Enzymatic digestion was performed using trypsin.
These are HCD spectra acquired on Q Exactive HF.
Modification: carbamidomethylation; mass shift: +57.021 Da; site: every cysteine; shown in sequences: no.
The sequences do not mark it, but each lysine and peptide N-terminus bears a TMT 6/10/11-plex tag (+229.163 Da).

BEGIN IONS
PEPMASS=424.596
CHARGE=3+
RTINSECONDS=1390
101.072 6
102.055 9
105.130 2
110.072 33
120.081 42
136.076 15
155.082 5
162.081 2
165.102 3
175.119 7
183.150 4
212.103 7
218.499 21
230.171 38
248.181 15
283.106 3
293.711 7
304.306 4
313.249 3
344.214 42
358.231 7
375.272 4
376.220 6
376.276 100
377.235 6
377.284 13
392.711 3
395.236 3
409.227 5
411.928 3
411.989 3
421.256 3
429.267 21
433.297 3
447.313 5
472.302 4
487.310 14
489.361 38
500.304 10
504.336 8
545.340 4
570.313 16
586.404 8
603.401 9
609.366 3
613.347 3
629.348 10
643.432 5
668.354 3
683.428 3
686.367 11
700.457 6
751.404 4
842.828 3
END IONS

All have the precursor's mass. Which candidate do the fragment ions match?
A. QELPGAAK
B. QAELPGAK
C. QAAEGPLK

(C)
Matching b and y ions: 3 for A, 5 for B and 9 for C.

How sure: firm, 99%
Fragment annotation:
376.276	y1
489.361	y2
230.171	tag ion
429.267	b2
686.367	b5
500.304	b3
629.348	b4
102.055	immonium E
358.231	b1
293.711	y3²⁺
101.072	immonium Q
643.432	y4
668.354	b5-H2O